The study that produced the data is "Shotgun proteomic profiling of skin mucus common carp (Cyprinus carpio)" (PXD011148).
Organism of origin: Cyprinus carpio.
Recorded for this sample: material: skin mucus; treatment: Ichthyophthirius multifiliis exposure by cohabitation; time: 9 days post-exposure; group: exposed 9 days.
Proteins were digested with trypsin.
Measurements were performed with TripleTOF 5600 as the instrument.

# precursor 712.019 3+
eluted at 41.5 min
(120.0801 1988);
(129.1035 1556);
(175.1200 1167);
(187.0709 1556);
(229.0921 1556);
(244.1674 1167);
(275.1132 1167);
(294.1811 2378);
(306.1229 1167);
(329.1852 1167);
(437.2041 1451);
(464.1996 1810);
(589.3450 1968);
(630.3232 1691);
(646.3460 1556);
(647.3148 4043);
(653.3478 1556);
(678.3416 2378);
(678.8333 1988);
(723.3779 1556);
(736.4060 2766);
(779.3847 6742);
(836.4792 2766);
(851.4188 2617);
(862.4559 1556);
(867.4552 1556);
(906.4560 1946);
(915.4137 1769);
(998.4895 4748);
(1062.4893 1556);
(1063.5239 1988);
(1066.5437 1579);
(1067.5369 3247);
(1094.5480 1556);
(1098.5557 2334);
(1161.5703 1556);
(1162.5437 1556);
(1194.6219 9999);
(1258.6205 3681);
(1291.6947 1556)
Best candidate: DAHGGKVNPPVFDM[Oxidation]TTYLR, probability 0.90
Chemical formula: C94H144N26O29S
Explained intensity: 42%
Backbone bonds with an ion: 6 of 18
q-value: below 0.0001
Measured neutral mass: 2133.035 Da
Peaks accounted for: 1194.6219 [y10-CH4SO], 779.3847 [b8], 1258.6205 [y10], 736.4060 [y6-CH4SO], 294.1811 [internal PPV], 678.3416 [y11++], 120.0801 [imm(F)], 187.0709 [b2], 646.3460 [y11-CH4SO++], 1062.4893 [y8], 1161.5703 [y9], 175.1200 [y1], 306.1229 [b3-H2O]